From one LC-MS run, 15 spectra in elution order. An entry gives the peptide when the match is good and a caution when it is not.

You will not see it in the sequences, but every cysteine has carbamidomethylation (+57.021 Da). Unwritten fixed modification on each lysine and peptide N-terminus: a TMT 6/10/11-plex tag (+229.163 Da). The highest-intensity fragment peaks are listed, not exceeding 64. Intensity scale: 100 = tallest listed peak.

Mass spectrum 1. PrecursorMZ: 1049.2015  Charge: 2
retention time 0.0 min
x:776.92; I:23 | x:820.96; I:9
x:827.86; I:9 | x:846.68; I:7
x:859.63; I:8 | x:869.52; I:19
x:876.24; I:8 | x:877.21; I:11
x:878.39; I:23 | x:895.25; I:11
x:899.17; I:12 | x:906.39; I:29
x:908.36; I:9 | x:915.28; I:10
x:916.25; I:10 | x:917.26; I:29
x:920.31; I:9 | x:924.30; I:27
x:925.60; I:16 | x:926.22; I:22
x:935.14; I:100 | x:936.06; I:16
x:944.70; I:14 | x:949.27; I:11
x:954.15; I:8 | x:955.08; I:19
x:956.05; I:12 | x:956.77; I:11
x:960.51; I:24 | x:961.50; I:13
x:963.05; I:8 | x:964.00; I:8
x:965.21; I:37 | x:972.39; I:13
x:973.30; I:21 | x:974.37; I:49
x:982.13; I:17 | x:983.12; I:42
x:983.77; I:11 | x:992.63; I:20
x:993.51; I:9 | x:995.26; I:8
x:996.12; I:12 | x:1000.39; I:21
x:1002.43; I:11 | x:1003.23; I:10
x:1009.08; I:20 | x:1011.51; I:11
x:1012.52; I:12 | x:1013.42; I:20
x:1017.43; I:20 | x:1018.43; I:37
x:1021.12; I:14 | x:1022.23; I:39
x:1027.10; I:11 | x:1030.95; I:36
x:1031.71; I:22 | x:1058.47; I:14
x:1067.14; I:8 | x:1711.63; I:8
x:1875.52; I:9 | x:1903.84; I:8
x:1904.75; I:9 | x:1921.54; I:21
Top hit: no confident match

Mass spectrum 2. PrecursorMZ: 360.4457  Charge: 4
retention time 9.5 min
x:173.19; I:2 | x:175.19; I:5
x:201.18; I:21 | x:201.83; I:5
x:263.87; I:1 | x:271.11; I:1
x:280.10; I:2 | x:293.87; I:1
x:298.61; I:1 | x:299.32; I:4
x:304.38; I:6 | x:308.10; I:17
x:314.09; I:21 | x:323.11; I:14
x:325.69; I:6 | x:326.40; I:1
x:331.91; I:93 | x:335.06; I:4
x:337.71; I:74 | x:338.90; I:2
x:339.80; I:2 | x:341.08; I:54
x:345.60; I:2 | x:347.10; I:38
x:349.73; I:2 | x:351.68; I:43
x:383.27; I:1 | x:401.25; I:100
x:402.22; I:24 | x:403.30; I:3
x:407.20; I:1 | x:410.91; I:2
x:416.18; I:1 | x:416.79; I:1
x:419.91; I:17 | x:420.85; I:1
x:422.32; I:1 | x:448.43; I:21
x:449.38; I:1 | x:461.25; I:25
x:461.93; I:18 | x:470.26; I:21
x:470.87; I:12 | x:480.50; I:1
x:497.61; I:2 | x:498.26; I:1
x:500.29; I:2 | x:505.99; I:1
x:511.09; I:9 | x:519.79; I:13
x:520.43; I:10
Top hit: AREDHTVPER [80%] or something unlisted [20%]
Labelled peaks: y1 = 175.19; y3++ = 201.18; y2 = 304.38; b6+++ = 314.09; b7+++ = 347.10; b4++ = 351.68; y3 = 401.25; y3 M+1 = 402.22; b5++ = 419.91; b6-H2O++ = 461.25; b6++ = 470.26; y4 = 500.29; b7++ = 519.79

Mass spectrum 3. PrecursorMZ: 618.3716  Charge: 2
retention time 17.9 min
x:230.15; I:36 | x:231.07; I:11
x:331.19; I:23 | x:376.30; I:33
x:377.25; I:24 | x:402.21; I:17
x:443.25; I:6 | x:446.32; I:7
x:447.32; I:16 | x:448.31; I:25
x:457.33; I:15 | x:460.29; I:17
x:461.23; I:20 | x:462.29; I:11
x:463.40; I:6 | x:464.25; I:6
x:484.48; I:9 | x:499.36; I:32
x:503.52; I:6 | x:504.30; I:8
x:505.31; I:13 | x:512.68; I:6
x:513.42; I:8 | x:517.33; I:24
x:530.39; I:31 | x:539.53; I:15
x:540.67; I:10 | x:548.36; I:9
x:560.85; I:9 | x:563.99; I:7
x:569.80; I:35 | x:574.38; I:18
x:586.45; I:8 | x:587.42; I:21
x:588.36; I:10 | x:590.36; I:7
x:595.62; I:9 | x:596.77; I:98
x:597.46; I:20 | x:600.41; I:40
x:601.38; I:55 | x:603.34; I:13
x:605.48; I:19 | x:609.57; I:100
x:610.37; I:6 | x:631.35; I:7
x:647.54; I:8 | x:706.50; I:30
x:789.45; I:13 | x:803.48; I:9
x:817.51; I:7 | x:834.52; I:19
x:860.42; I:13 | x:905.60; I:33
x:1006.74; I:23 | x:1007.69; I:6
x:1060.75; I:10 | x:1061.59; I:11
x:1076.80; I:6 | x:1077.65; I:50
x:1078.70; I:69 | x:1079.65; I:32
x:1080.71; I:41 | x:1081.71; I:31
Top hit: TAQTGTAK [98%]
Bond coverage: 7 of 7 | Organism: Mus musculus
Labelled peaks: b1 = 331.19; y1 = 376.30; b2 = 402.21; y2 = 447.32; b3-NH3 = 513.42; b3 = 530.39; y3 = 548.36; y4-H2O = 587.42; y4-H2O M+1 = 588.36; y4 = 605.48; parent-H2O++ = 609.57; b4 = 631.35; y5 = 706.50; b6 = 789.45; y6-NH3 = 817.51; y6 = 834.52; b7 = 860.42; y7 = 905.60

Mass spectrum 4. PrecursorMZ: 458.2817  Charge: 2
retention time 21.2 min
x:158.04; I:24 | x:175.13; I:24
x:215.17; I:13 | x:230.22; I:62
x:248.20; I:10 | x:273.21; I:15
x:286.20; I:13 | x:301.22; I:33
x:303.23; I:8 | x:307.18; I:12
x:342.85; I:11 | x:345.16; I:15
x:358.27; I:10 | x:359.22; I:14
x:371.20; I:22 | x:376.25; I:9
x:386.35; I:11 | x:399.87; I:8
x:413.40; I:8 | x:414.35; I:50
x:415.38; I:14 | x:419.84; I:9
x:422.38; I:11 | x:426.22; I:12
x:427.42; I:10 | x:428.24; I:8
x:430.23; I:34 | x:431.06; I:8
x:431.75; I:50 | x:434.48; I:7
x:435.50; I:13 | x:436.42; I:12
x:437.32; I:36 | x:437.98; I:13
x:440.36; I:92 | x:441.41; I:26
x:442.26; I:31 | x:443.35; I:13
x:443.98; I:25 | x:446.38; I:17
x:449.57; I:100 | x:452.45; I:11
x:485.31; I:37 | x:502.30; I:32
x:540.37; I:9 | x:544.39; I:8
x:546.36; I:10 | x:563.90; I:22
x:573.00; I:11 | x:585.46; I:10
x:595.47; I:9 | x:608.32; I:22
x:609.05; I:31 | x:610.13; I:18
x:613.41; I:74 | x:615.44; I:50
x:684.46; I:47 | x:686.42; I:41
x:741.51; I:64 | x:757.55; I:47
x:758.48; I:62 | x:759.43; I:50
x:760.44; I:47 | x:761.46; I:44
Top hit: ALAQAGR [90%]
Bond coverage: 6 of 6 | Organism: Mus musculus
Labelled peaks: y1 = 175.13; y2-NH3 = 215.17; a1 = 273.21; y3-NH3 = 286.20; b1 = 301.22; y3 = 303.23; a2 = 386.35; y4-H2O = 413.40; b2 = 414.35; b2 M+1 = 415.38; parent-H2O++ = 449.57; b3 = 485.31; y5 = 502.30; a4 = 585.46; b4-H2O = 595.47; b4 = 613.41; y6 = 615.44; b5 = 684.46; b6 = 741.51

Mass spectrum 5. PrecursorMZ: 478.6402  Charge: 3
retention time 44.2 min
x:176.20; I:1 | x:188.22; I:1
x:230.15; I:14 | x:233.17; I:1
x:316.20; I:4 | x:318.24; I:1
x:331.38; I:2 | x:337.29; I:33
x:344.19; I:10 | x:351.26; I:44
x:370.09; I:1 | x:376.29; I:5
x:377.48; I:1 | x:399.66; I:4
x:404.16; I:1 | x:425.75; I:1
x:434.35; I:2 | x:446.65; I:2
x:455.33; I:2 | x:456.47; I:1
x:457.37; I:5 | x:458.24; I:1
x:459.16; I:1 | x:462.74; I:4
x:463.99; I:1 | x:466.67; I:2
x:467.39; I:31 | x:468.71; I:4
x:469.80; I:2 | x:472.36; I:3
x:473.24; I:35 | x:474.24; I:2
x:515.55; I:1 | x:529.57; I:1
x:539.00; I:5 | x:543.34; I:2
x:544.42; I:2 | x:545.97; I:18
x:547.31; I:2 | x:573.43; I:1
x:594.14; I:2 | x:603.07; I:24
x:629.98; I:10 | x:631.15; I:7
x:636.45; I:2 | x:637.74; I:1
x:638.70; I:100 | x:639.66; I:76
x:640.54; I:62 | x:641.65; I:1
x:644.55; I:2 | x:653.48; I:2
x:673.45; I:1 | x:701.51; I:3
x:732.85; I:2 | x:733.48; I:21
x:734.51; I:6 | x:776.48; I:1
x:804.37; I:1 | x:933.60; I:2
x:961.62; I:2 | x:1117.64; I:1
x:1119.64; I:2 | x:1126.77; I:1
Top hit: unidentified

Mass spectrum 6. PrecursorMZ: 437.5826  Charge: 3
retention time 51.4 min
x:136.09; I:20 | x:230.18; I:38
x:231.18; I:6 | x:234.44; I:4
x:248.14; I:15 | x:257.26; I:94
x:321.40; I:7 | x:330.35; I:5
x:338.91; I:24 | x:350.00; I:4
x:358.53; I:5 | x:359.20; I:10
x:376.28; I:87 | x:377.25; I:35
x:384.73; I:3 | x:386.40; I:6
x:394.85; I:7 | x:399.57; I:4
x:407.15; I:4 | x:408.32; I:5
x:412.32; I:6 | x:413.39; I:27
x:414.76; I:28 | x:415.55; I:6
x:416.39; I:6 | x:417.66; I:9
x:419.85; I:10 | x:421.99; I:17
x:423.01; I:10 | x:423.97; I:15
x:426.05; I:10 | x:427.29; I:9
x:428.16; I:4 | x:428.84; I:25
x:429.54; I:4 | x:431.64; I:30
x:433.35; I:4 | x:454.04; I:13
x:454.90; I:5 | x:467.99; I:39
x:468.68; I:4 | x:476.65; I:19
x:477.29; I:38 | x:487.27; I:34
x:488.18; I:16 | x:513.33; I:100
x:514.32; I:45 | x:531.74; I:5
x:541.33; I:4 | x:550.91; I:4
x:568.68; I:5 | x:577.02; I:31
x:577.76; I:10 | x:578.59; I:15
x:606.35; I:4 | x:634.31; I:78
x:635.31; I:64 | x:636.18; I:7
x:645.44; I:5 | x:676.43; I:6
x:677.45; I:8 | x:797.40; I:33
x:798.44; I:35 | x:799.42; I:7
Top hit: no peptide assigned

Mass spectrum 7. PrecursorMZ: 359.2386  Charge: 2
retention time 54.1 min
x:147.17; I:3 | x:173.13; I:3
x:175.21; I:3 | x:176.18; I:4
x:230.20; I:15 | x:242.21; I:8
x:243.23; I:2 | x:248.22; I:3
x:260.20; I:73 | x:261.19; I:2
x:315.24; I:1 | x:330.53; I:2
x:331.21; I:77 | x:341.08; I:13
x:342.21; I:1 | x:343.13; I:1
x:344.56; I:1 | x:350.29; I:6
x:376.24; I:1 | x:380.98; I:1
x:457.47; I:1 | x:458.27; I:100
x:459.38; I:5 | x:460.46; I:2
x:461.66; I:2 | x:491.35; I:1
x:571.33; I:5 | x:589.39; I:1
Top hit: unidentified

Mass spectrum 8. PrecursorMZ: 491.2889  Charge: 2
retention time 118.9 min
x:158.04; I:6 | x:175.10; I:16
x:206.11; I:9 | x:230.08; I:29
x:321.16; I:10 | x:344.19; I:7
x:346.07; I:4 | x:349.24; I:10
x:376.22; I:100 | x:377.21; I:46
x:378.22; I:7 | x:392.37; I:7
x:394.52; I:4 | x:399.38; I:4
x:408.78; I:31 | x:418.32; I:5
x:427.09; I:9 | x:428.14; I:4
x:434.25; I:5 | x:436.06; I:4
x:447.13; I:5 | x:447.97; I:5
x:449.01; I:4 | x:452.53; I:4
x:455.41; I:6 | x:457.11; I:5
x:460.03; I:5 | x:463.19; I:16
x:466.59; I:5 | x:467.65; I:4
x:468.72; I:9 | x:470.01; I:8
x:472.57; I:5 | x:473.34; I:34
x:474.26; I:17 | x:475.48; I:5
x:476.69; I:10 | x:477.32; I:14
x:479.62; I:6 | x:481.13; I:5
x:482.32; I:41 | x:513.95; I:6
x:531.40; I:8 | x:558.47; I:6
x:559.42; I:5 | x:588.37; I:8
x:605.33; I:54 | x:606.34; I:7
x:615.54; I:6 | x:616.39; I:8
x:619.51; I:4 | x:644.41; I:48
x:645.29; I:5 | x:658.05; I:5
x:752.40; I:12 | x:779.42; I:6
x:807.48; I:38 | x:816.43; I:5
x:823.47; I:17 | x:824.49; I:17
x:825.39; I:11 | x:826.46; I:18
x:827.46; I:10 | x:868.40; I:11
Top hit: unassigned

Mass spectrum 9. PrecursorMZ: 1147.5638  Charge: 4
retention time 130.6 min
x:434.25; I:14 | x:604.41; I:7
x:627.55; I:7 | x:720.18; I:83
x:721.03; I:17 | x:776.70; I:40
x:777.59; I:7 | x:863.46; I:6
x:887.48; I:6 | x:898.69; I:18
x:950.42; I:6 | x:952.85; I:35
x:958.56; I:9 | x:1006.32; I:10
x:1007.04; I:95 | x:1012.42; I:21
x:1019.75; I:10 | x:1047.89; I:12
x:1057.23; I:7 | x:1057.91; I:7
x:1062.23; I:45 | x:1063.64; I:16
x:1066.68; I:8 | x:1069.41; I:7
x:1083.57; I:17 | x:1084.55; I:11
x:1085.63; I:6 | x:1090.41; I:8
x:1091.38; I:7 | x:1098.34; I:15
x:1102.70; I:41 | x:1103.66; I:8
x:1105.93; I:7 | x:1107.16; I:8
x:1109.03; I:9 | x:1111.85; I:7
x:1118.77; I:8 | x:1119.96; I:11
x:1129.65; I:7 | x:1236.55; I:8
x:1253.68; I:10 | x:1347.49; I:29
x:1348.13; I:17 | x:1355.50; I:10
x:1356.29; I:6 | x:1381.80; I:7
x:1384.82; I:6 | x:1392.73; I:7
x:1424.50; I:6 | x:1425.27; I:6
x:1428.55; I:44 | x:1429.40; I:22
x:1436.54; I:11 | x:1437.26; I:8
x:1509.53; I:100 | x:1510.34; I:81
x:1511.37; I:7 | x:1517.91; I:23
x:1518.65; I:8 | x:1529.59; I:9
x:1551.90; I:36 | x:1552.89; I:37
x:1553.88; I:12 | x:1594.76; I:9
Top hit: unidentified

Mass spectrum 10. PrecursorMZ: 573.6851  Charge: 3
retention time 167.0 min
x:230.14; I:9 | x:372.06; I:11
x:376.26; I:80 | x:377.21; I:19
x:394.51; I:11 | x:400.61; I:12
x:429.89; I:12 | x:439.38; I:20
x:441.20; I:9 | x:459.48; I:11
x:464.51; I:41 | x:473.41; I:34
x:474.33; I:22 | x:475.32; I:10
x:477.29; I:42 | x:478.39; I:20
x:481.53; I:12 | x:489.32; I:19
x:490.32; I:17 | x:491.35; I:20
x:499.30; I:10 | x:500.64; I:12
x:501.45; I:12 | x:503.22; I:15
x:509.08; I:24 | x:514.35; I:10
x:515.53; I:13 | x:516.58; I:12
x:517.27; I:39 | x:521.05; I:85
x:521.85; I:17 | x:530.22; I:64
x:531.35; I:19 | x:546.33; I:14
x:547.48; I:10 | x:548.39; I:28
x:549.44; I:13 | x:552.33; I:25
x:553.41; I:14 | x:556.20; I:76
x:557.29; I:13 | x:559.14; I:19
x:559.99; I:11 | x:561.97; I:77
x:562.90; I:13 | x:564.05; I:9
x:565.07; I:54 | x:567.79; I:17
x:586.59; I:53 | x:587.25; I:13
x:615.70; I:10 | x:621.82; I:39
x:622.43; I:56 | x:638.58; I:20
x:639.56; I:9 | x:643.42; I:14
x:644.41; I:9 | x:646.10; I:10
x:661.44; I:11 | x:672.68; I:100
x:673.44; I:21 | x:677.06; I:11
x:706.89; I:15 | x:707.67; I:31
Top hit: STAQVAASLLATK [90%]
Bond coverage: 8 of 12 | Organism: Mus musculus
Labelled peaks: y1 = 376.26; y1 M+1 = 377.21; b6++ = 394.51; b7++ = 429.89; b8-H2O++ = 464.51; b8++ = 473.41; y2 = 477.29; b3 = 489.32; b9-H2O++ = 521.05; b9++ = 530.22; y3 = 548.39; y3 M+1 = 549.44; b10++ = 586.59; b11++ = 621.82; y4 = 661.44; b12++ = 672.68

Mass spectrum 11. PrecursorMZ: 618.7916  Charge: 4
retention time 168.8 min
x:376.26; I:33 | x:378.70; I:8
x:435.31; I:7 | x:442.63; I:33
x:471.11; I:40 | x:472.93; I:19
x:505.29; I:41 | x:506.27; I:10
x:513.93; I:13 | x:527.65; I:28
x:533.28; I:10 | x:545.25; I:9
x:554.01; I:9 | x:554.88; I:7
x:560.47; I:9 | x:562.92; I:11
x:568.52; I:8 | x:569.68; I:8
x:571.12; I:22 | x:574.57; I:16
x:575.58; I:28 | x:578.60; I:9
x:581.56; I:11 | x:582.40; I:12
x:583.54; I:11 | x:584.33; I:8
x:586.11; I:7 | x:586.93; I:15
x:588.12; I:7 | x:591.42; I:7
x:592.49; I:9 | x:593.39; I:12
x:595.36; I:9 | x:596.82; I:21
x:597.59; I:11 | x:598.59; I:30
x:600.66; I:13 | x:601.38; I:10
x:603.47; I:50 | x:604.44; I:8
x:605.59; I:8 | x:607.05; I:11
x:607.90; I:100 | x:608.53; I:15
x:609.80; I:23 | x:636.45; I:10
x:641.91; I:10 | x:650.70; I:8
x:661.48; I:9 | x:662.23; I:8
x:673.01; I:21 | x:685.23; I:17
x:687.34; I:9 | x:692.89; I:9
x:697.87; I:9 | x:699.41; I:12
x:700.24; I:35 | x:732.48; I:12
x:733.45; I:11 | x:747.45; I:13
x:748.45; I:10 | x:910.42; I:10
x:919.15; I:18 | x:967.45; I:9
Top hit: unassigned

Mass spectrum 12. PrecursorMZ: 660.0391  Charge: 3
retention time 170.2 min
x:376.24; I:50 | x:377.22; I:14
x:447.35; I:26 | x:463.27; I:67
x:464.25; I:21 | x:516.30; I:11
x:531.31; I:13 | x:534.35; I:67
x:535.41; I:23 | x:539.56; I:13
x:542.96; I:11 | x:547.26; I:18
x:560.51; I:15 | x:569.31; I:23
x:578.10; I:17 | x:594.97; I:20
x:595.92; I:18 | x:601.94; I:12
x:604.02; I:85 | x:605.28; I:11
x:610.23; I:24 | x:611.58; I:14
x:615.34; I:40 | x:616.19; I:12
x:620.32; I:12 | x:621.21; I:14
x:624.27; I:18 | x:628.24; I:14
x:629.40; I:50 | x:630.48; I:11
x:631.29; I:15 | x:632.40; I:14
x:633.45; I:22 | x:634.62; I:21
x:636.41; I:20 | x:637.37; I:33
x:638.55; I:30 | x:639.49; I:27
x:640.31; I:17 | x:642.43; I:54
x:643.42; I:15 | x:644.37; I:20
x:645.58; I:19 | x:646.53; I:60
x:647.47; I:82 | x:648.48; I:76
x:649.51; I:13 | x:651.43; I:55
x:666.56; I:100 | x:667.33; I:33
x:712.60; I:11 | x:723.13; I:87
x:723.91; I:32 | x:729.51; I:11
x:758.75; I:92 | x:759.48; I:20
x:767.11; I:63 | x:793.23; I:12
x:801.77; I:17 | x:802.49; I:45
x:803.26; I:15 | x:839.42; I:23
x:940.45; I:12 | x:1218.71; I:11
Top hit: IGNTGGM(+15.99)LDNILASK [95%]
Bond coverage: 7 of 14 | Organism: Mus musculus
Labelled peaks: y1 = 376.24; y1 M+1 = 377.22; y2 = 463.27; y2 M+1 = 464.25; y3-H2O = 516.30; y3 = 534.35; y3 M+1 = 535.41; b10++ = 610.23; b4 = 615.34; b4 M+1 = 616.19; a5 = 644.37; y4 = 647.47; b11++ = 666.56; b12++ = 723.13; b6 = 729.51; b13++ = 758.75; b10 = 1218.71

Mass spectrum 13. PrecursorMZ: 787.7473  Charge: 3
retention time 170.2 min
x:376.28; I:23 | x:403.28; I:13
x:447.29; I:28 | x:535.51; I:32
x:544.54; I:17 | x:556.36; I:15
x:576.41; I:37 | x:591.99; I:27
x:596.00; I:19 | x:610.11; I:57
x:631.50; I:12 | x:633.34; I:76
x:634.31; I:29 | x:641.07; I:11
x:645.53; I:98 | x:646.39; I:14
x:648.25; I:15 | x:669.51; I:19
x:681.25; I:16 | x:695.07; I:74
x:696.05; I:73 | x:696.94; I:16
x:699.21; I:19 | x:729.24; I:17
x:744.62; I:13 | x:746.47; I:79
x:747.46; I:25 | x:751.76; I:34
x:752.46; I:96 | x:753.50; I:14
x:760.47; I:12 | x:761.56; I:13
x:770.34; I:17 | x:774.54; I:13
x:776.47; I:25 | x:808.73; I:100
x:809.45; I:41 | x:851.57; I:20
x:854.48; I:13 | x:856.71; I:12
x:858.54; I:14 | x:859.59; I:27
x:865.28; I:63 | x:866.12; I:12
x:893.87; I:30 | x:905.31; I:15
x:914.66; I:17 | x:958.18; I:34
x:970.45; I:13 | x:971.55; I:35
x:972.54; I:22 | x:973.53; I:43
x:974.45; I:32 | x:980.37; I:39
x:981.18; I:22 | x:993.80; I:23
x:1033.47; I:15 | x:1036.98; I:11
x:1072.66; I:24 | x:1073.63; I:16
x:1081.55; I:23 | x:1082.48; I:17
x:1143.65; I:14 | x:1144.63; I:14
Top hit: GDGGEYLCHAVNIIGEAK [99%]
Bond coverage: 11 of 17
Labelled peaks: y1 = 376.28; y2 = 447.29; y3 = 576.41; b9++ = 610.11; y4 = 633.34; y4 M+1 = 634.31; y10++ = 641.07; b10++ = 645.53; b11++ = 695.07; y5 = 746.47; y5 M+1 = 747.46; b12++ = 751.76; b13++ = 808.73; y6 = 859.59; b14++ = 865.28; b15++ = 893.87; b16++ = 958.18; y7 = 973.53; y7 M+1 = 974.45; y16++ = 980.37; b17++ = 993.80; y8 = 1072.66; y8 M+1 = 1073.63; b8 = 1081.55; b8 M+1 = 1082.48; y9 = 1143.65

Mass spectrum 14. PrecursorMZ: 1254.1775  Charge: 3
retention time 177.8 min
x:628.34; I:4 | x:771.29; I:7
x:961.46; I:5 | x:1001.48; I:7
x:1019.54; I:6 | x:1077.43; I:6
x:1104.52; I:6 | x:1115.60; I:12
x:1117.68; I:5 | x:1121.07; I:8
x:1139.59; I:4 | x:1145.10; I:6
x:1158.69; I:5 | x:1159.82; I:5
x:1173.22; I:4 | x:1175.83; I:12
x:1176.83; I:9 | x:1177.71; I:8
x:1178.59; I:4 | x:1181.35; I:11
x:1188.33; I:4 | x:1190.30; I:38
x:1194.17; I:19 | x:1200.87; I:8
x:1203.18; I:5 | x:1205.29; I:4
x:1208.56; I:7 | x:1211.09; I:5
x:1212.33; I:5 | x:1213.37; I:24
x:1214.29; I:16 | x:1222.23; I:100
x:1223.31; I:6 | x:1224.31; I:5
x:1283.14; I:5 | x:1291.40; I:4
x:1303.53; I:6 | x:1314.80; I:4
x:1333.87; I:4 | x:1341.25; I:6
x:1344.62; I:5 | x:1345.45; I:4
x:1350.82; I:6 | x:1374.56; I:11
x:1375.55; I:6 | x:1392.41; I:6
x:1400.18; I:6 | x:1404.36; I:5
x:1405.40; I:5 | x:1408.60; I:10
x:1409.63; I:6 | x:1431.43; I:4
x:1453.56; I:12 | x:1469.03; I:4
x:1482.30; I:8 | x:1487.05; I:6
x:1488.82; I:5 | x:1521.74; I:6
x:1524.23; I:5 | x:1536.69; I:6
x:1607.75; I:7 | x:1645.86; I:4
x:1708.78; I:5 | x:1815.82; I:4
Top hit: CVDIDECGTEQATCGADQFCVNTEGSYECR [90%]
Bond coverage: 11 of 29 | Organism: Mus musculus
Labelled peaks: y6 = 771.29; b6 = 961.46; y8 = 1001.48; y18++ = 1077.43; y9 = 1115.60; b19++ = 1194.17; y11 = 1374.56; y11 M+1 = 1375.55; b10 = 1408.60; b10 M+1 = 1409.63; y12 = 1521.74; b25++ = 1524.23; b11 = 1536.69; b12 = 1607.75; b13 = 1708.78

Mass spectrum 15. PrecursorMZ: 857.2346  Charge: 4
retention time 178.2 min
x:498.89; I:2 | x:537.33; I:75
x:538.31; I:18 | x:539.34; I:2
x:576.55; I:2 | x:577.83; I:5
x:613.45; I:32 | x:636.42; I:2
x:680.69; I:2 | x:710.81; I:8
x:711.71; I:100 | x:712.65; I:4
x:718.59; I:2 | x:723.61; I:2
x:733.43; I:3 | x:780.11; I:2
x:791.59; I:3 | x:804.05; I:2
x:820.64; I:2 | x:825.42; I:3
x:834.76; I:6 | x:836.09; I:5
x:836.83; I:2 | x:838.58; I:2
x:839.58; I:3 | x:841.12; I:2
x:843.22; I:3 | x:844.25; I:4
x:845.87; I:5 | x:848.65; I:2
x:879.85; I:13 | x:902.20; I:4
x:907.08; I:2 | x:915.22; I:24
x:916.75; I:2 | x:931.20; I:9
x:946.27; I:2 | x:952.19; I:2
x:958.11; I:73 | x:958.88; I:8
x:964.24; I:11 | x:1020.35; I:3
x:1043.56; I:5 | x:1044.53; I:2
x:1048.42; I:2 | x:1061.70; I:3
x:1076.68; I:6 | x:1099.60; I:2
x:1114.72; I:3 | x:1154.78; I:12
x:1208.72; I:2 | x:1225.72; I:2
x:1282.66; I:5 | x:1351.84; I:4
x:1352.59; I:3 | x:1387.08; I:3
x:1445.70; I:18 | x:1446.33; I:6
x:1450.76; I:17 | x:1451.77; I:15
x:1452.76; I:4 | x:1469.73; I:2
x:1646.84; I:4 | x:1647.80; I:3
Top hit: KPAAGLSAAPVPPAAAPLLDFSSDSVPPAPR [90%]
Bond coverage: 12 of 30 | Organism: Mus musculus
Labelled peaks: b6++ = 498.89; y5 = 537.33; y5 M+1 = 538.31; b9++ = 613.45; y6 = 636.42; b11++ = 711.71; y7 = 723.61; y8 = 838.58; b15++ = 879.85; b16++ = 915.22; b18++ = 1020.35; b19++ = 1076.68; b8 = 1154.78; b9-NH3 = 1208.72; b9 = 1225.72; b26++ = 1445.70

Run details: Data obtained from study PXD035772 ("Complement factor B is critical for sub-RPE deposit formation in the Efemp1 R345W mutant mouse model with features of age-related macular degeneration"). Sample source (organism): Mus musculus. Digested with trypsin. Fragment spectra were generated by CID and measured on Orbitrap Fusion Lumos. Expect fragment mass errors of up to 0.5 m/z.